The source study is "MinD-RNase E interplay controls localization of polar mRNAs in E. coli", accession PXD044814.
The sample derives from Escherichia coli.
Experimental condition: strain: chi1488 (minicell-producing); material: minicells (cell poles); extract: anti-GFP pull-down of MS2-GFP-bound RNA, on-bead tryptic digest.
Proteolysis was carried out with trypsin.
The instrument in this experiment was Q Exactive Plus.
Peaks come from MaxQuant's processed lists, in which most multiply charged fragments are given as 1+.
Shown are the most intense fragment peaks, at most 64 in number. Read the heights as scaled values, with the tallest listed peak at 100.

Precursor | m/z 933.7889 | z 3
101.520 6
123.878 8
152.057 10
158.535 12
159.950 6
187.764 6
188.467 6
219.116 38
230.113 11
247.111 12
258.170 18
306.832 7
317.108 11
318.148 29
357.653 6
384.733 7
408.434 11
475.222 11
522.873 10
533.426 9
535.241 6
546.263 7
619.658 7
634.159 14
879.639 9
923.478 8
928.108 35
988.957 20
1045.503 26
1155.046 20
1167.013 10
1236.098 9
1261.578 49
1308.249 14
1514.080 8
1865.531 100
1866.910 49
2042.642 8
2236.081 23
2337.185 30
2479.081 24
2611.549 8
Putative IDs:
- QTVYAFLGDGEMDEPESKGAITIATR, 0.60
Annotated peaks: {"b2": 230.113, "b4-NH3": 475.222, "b5-NH3": 546.263, "p-NH3+++": 928.108, "y19++": 988.957, "y20++": 1045.503, "y23++": 1236.098}